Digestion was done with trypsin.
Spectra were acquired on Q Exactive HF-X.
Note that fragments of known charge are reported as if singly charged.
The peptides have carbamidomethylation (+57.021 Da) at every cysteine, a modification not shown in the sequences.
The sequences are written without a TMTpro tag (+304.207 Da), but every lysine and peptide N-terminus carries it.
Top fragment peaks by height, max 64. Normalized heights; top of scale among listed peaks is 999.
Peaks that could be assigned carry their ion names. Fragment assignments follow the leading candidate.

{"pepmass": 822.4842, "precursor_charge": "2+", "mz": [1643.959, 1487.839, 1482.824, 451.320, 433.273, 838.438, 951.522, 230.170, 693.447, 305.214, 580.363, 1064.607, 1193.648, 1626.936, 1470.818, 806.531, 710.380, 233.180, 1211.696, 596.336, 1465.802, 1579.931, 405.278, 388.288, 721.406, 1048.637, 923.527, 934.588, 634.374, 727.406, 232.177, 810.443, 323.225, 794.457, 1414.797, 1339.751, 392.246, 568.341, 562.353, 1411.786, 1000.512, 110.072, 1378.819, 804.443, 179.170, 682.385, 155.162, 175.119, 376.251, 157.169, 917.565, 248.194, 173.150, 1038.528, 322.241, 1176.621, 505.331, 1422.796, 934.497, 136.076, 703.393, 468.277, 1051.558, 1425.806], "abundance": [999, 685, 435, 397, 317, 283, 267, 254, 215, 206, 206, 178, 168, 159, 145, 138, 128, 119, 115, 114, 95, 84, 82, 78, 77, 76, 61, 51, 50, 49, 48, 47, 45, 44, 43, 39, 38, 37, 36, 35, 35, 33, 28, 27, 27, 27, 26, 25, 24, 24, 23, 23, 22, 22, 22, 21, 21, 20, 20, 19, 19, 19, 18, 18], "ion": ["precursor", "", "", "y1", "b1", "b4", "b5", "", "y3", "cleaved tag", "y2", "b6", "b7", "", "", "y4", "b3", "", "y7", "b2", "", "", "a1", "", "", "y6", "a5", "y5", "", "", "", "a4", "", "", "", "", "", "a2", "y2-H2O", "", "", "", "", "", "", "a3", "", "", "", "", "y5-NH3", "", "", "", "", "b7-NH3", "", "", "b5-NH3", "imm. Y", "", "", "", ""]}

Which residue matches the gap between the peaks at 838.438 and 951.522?
The spacing of 113.084 matches leucine or isoleucine (L/I), whose residue mass is 113.084.

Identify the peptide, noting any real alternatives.
QYNQLLEK (very strong)

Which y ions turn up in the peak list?
y1, y2, y3, y4, y5, y6 and y7.

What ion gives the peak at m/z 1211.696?
At m/z 1211.696 the ion is y7, which denotes the last 7 residues (YNQLLEK), charge 1+.

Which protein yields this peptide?
Methionine--tRNA ligase, cytoplasmic (MARS, A0A9F2PLK3), residues 742 to 749.

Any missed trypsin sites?
None.